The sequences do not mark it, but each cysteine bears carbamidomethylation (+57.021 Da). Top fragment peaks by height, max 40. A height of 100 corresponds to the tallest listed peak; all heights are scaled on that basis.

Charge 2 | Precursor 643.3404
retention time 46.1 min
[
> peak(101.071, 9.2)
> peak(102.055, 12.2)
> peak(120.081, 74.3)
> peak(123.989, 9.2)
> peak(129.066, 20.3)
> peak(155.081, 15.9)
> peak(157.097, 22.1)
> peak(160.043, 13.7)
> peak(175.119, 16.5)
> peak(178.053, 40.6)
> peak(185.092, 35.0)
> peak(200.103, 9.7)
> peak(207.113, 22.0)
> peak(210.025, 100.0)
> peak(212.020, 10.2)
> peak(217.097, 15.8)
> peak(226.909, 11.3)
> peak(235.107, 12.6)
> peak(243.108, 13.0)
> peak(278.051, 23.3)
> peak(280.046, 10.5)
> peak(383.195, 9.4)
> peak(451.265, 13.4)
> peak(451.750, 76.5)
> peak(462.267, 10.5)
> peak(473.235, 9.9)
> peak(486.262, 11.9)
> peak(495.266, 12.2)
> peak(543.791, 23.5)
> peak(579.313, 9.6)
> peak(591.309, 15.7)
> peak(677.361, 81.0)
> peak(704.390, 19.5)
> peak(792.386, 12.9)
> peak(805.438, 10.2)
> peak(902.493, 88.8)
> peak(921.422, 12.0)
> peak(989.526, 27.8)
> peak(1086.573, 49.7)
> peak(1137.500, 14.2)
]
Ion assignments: 175.119 (y1 +R); 462.267 (y4 +LSS); 591.309 (y5 +E); 704.390 (y6 +L); 805.438 (y7 +T); 902.493 (y8 +P); 451.750 (y8^2); 989.526 (y9 +S); 495.266 (y9^2); 1086.573 (y10 +P); 543.791 (y10^2); 579.313 (y11^2 +A); 129.066 (b2 +AG); 200.103 (b3 +A); 486.262 (y9-H2O^2); 677.361 (b8-H2O); 101.071 (a2); 157.097 (internal-PS-CO); 185.092 (internal-PS); 383.195 (internal-PSPT); 102.055 (E immonium)
Best match: AGAPSPTLELSSR [very high]
Monoisotopic mass: 1284.6674 Da; Precursor mass error: -0.9 ppm; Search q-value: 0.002; Precursor neutral mass: 1284.666 Da; Residues the ladder does not order: A1-G2, L10-S12

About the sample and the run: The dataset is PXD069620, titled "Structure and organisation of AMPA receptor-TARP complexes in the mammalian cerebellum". The sample was sourced from Sus scrofa domesticus. Sample conditions: material: cerebellar synaptosome AMPA receptor complexes; treatment: GluA4 nanobody (Nb74) pull-down. The protease used was trypsin. Instrument: Q Exactive Plus; fragmentation: HCD.